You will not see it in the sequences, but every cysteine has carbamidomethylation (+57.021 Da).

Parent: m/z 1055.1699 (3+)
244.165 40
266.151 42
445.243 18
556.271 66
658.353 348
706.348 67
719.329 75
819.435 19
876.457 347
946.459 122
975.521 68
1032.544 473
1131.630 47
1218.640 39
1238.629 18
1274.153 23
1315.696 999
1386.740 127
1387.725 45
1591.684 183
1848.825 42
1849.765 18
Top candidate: AGVEAQYNIDQGDTEWAPSVGVGLNFGGSPK [very strong, 99%]
PTMs: none; Calculated monoisotopic mass: 3162.4894 Da; Precursor error: -0.5 ppm; Bonds covered: 14 of 30; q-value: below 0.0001; Protein match: Outer membrane porin F (oprF, Q88L46); Species: Pseudomonas putida; Observed mass: 3162.488 Da
Interpreted peaks: y2 (244.165); y5 (445.243); b6 (556.271); y14²⁺ (658.353); y7 (706.348); b7 (719.329); y8 (819.435); y9 (876.457); b9 (946.459); y10 (975.521); y11 (1032.544); y13 (1218.640); y14 (1315.696); y15 (1386.740); b15 (1591.684); b17 (1848.825)

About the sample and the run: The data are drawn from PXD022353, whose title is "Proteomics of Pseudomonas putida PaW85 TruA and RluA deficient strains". Sample source (organism): Pseudomonas putida KT2440. Sample conditions: strain: PaW85 (KT2440 isogenic); material: whole cells; genotype: rluA deletion; medium: M9 glucose + casamino acids; time: mid-log phase. Proteins were subjected to digestion with trypsin. Which instrument? LTQ Orbitrap XL.